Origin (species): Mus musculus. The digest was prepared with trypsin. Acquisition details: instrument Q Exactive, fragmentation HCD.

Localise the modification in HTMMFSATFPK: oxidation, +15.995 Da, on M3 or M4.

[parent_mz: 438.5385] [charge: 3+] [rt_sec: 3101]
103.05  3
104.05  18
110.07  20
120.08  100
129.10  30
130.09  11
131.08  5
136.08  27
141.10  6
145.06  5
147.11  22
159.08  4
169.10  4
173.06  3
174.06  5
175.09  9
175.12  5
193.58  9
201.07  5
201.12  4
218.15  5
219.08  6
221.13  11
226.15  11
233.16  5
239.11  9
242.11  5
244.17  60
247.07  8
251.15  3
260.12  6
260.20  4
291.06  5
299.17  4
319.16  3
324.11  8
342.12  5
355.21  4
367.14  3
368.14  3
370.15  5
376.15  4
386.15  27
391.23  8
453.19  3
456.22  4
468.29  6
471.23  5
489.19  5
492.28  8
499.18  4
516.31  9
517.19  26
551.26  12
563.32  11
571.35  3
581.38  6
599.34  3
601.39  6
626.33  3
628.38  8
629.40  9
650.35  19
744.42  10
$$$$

Localized to M3: HTM[Oxidation]MFSATFPK. What is seen for b3++ at 193.58 and b3 at 386.15 fits M3 and does not fit M4.

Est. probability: 95%
Peak labels: 120.08 (imm F); 244.17 (y2); 129.10 (y1-H2O); 386.15 (b3); 517.19 (b4); 147.11 (y1); 110.07 (imm H); 650.35 (y6); 104.05 (imm M); 130.09 (y1-NH3); 226.15 (y2-H2O); 563.32 (y5); 193.58 (b3++); 239.11 (b2); 492.28 (y4); 391.23 (y3); 131.08 (int. SA-CO); 489.19 (a4); 159.08 (int. SA); 499.18 (b4-H2O); 456.22 (y8-NH3++); 376.15 (b6++); 453.19 (b8-H2O++); 368.14 (b3-H2O); 367.14 (b6-H2O++)